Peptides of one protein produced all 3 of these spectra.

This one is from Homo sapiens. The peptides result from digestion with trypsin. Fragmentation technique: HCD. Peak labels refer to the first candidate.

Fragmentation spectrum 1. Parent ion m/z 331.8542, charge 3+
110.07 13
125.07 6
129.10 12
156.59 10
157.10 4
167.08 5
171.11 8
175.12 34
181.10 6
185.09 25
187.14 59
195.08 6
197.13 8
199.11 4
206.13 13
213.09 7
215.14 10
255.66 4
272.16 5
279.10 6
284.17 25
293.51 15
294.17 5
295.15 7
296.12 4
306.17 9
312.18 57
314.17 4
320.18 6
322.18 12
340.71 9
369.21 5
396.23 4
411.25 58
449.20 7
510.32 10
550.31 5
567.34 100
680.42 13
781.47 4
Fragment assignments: y1+ +R at 175.12; y2+ +H at 312.18; y2++ at 156.59; y3+ +V at 411.25; y3++ at 206.13; y4+ +V at 510.32; y4++ at 255.66; y5+ +G at 567.34; y5++ at 284.17; y6+ +L at 680.42; y6++ at 340.71; y7+ +T at 781.47; y8+++ +P at 293.51; b2+ +DP at 213.09; y2-NH3+ at 295.15; y5-NH3+ at 550.31; b2-H2O+ at 195.08; b3-H2O+ at 296.12; a2+ at 185.09; int(GV-CO) at 129.10; int(GV) at 157.10; int(LG) at 171.11; int(PT-H2O) at 181.10; int(TL-CO) at 187.14; int(TL-H2O) at 197.13; int(PT) at 199.11; int(TL) at 215.14; int(TLG) at 272.16; int(PTLG) at 369.21; immonium H at 110.07
Ranked matches: {"DPTLGVVHR": 0.99}

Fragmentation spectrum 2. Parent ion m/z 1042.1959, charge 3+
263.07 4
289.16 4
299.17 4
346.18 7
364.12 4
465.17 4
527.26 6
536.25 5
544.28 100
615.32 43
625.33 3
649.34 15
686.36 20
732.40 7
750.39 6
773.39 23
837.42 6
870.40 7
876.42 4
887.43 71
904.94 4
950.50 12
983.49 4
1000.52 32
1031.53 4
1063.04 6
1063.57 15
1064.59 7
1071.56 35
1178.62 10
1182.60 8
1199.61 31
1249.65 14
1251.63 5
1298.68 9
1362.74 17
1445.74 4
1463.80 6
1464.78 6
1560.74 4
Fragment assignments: y3+ +GGR at 289.16; y4+ +G at 346.18; y6+ +PT at 544.28; y7+ +A at 615.32; y8+ +A at 686.36; y9+ +S at 773.39; y10+ +N at 887.43; y11+ +I at 1000.52; y12+ +A at 1071.56; y13+ +Q at 1199.61; y14+ +V at 1298.68; y16+ +DM[Oxidation] at 1560.74; b4+ at 536.25; b5+ +I at 649.34; b6+ +T at 750.39; b7+ +S at 837.42; b8+ +L at 950.50; b10+ +LD at 1178.62; b11+ +A at 1249.65; b11++ at 625.33; b12+ +L at 1362.74; b13+ +T at 1463.80; b13++ at 732.40; b19++ at 1063.04; y6-NH3+ at 527.26; y10-NH3+ at 870.40; y11-NH3+ at 983.49; y13-NH3+ at 1182.60; b16-H2O++ at 904.94; int(DM[Oxidation]) at 263.07; int(VQA) at 299.17; int(TDM[Oxidation]) at 364.12; int(TTDM[Oxidation]) at 465.17
Ranked matches: {"KMEFITSLLDALTTDM[Oxidation]VQAINSAAPTGGGR": 0.99}

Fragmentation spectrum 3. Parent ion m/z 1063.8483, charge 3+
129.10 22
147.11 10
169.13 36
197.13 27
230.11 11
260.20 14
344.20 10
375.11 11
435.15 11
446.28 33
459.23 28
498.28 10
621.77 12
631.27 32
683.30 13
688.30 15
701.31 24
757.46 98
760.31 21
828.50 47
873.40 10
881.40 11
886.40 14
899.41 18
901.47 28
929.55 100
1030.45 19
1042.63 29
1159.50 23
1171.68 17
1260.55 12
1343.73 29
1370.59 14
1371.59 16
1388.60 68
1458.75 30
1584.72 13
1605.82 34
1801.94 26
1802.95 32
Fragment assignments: y1+ +K at 147.11; y2+ +I at 260.20; y3+ +W at 446.28; y6+ +PTL at 757.46; y7+ +A at 828.50; y8+ +T at 929.55; y9+ +I at 1042.63; y10+ +E at 1171.68; y12+ +GD at 1343.73; y13+ +D at 1458.75; y14+ +F at 1605.82; y16+ +PV at 1801.94; y16++ at 901.47; b4+ at 375.11; b7+ +KPT at 701.31; b9+ +PT at 899.41; b10+ +M at 1030.45; b11+ +E at 1159.50; b12+ +T at 1260.55; b13+ +Q at 1388.60; b15+ +PV at 1584.72; y1-H2O+ at 129.10; b7-H2O+ at 683.30; b9-H2O+ at 881.40; b12-H2O++ at 621.77; b13-H2O+ at 1370.59; int(PV-CO) at 169.13; int(PV) at 197.13; int(TQ) at 230.11; int(PVF) at 344.20; int(FDGD) at 435.15; int(PVFDGD) at 631.27; int(PTMETQ) at 688.30; b13-H2O+ isotope at 1371.59; y16+ isotope at 1802.95
Ranked matches: {"DDGSKPTPTMETQPVFDGDEITAPTLWIK": 0.99}

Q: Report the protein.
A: SPARC-related modular calcium-binding protein 1 (SMOC1, Q9H4F8).

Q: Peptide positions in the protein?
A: DPTLGVVHR (76-84), DDGSKPTPTMETQPVFDGDEITAPTLWIK (176-204), KMEFITSLLDALTTDMVQAINSAAPTGGGR (320-349).

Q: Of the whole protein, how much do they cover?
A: The coverage comes to 68 of 434 residues, or 16%.